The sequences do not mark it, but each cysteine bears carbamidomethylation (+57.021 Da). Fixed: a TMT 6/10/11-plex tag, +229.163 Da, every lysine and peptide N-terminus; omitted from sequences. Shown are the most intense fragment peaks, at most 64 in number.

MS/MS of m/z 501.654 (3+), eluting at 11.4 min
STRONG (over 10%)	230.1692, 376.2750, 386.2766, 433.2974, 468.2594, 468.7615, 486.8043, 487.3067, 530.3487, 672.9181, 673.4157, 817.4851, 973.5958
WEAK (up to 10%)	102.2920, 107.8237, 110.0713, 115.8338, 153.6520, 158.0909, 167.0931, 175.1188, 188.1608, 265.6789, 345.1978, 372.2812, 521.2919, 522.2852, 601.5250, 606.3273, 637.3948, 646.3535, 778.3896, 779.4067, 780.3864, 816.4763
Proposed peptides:
1) KLASDPGK (confidence 95%)
Matched intensity: 49%; Source protein: Succinylglutamate-semialdehyde dehydrogenase (astD, A0A5P6NB61); Stretches of unproven order: K1-A3, S4-D5
What each peak is:
* 376.2750 = y1+
* 433.2974 = y2+
* 530.3487 = y3+
* 265.6789 = y3++
* 386.2766 = b3++
* 973.5958 = b5+
* 487.3067 = b5++
* 230.1692 = tag ion

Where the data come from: This sample is of Qipengyuania flava origin. The study asks how the cold-seep bacterium Erythrobacter flavus 21-3, which lacks the Sox complex, oxidises thiosulfate and makes zero-valent sulfur. TMT proteomics compared cells grown in 2216E medium with or without 40 mM thiosulfate, harvested at 18 h and 36 h, in three biological replicates. Candidate genes were then tested with knockout mutants. The sample: strain: 21-3; genome: CP032228; material: cells; genotype: wild type; medium: 2216E marine broth in artificial seawater. Protease used: trypsin. The instrument in this experiment was Q Exactive Plus; ions were fragmented by HCD.